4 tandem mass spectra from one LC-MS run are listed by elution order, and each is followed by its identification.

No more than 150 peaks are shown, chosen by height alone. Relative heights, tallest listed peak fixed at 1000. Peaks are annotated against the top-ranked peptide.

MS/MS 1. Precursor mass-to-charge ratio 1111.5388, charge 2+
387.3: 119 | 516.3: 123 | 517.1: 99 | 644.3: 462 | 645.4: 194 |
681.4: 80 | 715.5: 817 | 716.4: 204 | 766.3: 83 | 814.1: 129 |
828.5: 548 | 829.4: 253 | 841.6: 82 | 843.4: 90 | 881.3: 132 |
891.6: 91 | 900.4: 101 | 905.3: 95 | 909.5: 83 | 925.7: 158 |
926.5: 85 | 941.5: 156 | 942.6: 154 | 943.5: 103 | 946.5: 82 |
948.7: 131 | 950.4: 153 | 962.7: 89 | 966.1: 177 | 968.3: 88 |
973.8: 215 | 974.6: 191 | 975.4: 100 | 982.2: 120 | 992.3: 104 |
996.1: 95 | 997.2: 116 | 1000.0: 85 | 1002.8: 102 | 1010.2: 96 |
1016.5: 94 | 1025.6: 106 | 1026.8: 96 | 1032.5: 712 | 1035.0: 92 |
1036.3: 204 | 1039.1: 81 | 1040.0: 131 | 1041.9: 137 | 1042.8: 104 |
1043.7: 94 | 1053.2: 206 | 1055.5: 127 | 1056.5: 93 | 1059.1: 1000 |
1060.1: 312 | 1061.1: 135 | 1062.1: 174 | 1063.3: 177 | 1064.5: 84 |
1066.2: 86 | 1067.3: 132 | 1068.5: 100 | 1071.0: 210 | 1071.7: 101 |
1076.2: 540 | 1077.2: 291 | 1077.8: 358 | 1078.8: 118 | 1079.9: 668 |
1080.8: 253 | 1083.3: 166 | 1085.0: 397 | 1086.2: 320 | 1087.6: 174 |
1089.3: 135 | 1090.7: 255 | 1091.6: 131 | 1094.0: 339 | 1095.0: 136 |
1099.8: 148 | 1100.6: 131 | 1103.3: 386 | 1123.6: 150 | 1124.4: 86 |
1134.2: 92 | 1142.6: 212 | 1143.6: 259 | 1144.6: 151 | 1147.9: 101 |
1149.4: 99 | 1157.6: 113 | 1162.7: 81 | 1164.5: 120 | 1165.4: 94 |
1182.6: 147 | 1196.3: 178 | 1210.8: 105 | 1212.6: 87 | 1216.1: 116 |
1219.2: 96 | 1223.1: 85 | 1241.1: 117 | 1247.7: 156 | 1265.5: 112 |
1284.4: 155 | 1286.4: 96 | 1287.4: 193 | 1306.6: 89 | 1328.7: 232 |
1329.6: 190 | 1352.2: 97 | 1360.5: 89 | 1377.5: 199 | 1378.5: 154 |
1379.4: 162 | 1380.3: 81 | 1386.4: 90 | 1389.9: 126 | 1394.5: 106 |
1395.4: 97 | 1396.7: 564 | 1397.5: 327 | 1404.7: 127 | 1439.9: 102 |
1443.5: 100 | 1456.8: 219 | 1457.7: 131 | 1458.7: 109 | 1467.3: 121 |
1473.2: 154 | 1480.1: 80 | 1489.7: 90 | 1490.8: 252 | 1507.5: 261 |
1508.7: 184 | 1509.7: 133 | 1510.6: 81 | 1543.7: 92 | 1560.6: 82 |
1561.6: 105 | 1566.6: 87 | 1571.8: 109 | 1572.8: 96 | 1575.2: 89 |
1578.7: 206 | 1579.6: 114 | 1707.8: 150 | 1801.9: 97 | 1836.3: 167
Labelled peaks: [(387.3, "y3"), (516.3, "y4"), (644.3, "y6"), (715.5, "y7"), (828.5, "y8"), (941.5, "y9"), (1055.5, "y10"), (1142.6, "y11"), (1328.7, "y12"), (1456.8, "y13"), (1571.8, "y14"), (766.3, "b7"), (1394.5, "b12"), (1507.5, "b13"), (1578.7, "b14"), (1063.3, "b9-NH3"), (1149.4, "b10-H2O"), (1489.7, "b13-H2O"), (1560.6, "b14-H2O"), (1561.6, "b14-NH3"), (1103.3, "precursor-NH3²⁺"), (645.4, "y6+i"), (716.4, "y7+i"), (829.4, "y8+i"), (1056.5, "y10+i"), (1329.6, "y12+i"), (1395.4, "b12+i"), (1457.7, "y13+i"), (1508.7, "b13+i"), (1572.8, "y14+i"), (1579.6, "b14+i")]
Suggested sequence: M[Oxidation]QFGGNDQWSNIIAGAELVR
Confidence: 99%
Calculated monoisotopic mass: 2221.0586 Da | Error: +2.0 ppm

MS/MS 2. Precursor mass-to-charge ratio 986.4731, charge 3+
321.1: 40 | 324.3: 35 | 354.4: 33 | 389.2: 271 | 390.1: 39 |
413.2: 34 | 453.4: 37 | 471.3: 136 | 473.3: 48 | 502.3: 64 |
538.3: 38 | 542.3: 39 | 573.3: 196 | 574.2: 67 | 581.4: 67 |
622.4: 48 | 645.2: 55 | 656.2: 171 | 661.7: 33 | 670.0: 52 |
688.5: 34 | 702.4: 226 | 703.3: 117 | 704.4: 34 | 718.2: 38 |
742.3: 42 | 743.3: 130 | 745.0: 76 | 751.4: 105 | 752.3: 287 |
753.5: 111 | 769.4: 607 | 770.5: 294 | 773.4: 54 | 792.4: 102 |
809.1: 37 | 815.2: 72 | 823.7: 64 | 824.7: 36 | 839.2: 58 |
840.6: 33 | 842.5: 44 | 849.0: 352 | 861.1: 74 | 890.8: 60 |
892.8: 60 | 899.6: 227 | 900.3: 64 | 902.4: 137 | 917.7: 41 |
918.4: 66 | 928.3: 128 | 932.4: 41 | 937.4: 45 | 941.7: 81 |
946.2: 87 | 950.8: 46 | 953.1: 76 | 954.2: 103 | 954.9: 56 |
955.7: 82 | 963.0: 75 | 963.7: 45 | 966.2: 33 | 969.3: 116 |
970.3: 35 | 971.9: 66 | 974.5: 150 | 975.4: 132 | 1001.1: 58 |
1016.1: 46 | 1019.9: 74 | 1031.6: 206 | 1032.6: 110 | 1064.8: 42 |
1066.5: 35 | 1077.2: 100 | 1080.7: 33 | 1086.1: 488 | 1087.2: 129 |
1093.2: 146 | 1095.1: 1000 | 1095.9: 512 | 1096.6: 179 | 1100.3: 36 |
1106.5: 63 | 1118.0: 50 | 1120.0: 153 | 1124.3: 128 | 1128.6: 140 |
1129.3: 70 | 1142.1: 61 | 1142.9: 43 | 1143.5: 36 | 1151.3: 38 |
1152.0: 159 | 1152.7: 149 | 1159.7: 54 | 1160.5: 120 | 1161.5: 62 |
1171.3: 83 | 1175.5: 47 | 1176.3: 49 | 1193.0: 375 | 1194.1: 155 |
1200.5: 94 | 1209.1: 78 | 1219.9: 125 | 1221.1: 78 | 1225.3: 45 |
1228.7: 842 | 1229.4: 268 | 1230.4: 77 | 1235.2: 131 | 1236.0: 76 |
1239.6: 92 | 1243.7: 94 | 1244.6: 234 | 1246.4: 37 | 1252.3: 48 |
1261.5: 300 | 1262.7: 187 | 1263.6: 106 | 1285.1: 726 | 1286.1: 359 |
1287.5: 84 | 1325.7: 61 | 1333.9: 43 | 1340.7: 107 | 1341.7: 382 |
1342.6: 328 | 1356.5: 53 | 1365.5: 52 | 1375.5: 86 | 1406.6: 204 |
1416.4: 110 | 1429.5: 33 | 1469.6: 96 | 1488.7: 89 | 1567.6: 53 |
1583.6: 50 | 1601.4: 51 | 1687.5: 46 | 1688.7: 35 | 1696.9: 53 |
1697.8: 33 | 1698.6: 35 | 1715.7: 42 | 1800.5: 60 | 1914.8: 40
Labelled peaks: [(389.2, "y3"), (502.3, "y4"), (573.3, "y5"), (702.4, "y6"), (773.4, "y7"), (902.4, "y8"), (1031.6, "y9"), (1160.5, "y10"), (1261.5, "y11"), (1488.7, "y13"), (745.0, "y13²⁺"), (1095.1, "y19²⁺"), (1152.0, "y20²⁺"), (471.3, "b4"), (542.3, "b5"), (656.2, "b6"), (769.4, "b7"), (1239.6, "b11"), (1340.7, "b12"), (1469.6, "b13"), (1583.6, "b14"), (792.4, "b14²⁺"), (1696.9, "b15"), (849.0, "b15²⁺"), (899.6, "b16²⁺"), (1093.2, "b19²⁺"), (1128.6, "b20²⁺"), (1193.0, "b21²⁺"), (1228.7, "b22²⁺"), (1285.1, "b23²⁺"), (1341.7, "b24²⁺"), (1086.1, "y19-H2O²⁺"), (1235.2, "y22-H2O²⁺"), (751.4, "b7-H2O"), (752.3, "b7-NH3"), (390.1, "y3+i"), (574.2, "y5+i"), (703.3, "y6+i"), (770.5, "b7+i"), (1032.6, "y9+i"), (1161.5, "y10+i"), (1697.8, "b15+i")]
Suggested sequence: EVIEANLPEDETENLTEEEAEALLEK
Confidence: 99%
Calculated monoisotopic mass: 2956.3925 Da | Error: +1.7 ppm

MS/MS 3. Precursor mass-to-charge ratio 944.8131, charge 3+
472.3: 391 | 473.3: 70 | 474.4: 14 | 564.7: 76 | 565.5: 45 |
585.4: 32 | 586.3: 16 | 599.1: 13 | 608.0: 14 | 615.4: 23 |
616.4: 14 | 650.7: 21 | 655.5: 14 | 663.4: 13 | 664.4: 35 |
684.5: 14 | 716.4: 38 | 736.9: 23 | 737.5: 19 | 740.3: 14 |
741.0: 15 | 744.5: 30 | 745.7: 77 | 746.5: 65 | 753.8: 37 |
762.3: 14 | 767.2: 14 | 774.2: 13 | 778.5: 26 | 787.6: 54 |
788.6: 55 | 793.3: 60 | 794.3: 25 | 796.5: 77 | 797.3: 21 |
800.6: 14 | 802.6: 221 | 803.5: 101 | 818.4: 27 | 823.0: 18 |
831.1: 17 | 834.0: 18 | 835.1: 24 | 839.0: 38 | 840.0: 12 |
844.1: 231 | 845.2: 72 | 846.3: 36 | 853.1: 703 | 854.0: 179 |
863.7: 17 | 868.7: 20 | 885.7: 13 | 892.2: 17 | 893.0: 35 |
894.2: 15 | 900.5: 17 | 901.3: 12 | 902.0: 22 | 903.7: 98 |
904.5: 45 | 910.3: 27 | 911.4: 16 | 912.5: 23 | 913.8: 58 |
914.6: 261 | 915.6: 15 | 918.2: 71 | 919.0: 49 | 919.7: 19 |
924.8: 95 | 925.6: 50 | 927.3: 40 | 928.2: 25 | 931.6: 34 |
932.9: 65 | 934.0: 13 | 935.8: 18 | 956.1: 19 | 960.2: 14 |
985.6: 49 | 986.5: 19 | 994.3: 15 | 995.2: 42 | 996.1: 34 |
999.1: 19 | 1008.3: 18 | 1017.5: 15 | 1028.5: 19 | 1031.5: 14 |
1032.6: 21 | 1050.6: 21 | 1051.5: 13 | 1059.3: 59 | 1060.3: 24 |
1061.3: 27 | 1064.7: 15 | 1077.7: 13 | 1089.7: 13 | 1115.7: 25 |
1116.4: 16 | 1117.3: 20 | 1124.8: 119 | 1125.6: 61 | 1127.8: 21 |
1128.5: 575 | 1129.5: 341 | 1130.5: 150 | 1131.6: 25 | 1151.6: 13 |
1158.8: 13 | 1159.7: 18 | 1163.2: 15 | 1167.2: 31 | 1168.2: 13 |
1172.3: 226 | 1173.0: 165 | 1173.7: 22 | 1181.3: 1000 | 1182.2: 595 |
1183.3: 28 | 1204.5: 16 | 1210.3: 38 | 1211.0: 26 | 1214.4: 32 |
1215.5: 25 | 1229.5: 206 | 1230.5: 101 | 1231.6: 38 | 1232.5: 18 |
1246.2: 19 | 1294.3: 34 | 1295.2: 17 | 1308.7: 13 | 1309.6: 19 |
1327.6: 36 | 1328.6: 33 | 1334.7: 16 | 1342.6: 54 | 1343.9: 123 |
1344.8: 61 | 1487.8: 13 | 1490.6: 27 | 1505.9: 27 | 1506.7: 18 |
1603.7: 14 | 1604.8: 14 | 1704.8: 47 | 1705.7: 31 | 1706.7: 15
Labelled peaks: [(472.3, "y4"), (585.4, "y5"), (716.4, "y6"), (1128.5, "y10"), (1229.5, "y11"), (1342.6, "y12"), (818.4, "b7"), (1214.4, "b11"), (1327.6, "b12"), (664.4, "b12²⁺"), (1490.6, "b13"), (745.7, "b13²⁺"), (802.6, "b14²⁺"), (1704.8, "b15"), (853.1, "b15²⁺"), (1124.8, "b20²⁺"), (1181.3, "b21²⁺"), (1294.3, "b23²⁺"), (1343.9, "b24²⁺"), (844.1, "b15-H2O²⁺"), (1172.3, "b21-H2O²⁺"), (473.3, "y4+i"), (586.3, "y5+i"), (1129.5, "y10+i"), (1215.5, "b11+i"), (1230.5, "y11+i"), (1328.6, "b12+i"), (1705.7, "b15+i")]
Suggested sequence: DSIHSFMPIGEIYLTPSVEMIPEVK
Confidence: 99%
Calculated monoisotopic mass: 2831.4125 Da | Error: +1.7 ppm

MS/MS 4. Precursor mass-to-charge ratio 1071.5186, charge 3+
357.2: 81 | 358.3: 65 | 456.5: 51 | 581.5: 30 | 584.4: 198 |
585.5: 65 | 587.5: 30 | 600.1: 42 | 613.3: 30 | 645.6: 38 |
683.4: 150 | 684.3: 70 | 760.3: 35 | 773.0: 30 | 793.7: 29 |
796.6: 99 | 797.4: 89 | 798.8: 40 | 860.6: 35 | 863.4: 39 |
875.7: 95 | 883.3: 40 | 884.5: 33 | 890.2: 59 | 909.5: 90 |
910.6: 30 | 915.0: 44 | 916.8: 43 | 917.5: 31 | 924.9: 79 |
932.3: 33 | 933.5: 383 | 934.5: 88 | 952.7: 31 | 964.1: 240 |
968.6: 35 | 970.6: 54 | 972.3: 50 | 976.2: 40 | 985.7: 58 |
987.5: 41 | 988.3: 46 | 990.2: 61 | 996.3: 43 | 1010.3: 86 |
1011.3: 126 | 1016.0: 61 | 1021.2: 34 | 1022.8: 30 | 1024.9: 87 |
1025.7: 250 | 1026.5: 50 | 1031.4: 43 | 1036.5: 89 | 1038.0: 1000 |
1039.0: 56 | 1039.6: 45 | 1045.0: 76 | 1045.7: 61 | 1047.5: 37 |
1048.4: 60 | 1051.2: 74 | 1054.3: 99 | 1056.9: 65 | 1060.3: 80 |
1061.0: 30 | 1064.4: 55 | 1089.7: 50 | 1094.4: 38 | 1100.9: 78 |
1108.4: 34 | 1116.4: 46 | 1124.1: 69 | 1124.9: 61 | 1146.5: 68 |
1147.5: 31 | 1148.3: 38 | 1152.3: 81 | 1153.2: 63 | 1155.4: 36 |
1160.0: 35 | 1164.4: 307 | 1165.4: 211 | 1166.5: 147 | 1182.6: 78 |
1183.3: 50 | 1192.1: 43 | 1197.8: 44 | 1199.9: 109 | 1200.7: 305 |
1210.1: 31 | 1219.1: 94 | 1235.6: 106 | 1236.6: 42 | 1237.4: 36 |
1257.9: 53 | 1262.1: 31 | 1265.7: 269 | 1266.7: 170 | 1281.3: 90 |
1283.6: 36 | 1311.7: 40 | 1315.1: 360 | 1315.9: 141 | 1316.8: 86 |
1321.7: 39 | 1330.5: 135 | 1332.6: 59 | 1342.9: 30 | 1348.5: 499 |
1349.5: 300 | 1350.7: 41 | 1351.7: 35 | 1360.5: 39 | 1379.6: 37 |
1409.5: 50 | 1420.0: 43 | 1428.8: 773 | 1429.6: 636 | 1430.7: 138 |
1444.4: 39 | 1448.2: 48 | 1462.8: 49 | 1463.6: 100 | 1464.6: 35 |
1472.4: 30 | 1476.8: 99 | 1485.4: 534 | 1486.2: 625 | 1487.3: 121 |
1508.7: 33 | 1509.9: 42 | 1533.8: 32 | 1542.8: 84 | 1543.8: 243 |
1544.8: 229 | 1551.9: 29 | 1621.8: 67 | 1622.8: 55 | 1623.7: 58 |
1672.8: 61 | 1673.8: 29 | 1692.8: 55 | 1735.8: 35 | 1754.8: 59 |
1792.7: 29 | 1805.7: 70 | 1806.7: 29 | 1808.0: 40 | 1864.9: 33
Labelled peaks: [(357.2, "y3"), (584.4, "y5"), (683.4, "y6"), (796.6, "y7"), (909.5, "y8"), (1311.7, "y12"), (875.7, "y15²⁺"), (1864.9, "y16"), (1024.9, "y18²⁺"), (1124.1, "y20²⁺"), (1164.4, "b11"), (1235.6, "b12"), (1348.5, "b13"), (1463.6, "b14"), (1152.3, "b21²⁺"), (1265.7, "b23²⁺"), (1315.1, "b24²⁺"), (1428.8, "b26²⁺"), (1485.4, "b27²⁺"), (1146.5, "b11-H2O"), (1330.5, "b13-H2O"), (1199.9, "b22-H2O²⁺"), (585.5, "y5+i"), (684.3, "y6+i"), (910.6, "y8+i"), (1165.4, "b11+i"), (1236.6, "b12+i"), (1349.5, "b13+i"), (1464.6, "b14+i")]
Suggested sequence: GETSGNYQEVVAIDYDC[Carbamidomethyl]DADTLLVQVLPK
Confidence: 90%
Calculated monoisotopic mass: 3211.5231 Da | Error: +3.4 ppm

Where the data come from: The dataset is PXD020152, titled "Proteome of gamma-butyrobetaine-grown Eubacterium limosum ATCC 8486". Biological source: Eubacterium limosum. Experimental condition: strain: ATCC 8486; genome: CP019962.1; material: cells; treatment: gamma-butyrobetaine as growth substrate; dose: 50 mM; medium: defined anaerobic low salt medium. Proteins were cut into peptides with trypsin. The instrument used was Orbitrap Fusion. Fragment masses are of low resolution, good to about 0.5 m/z.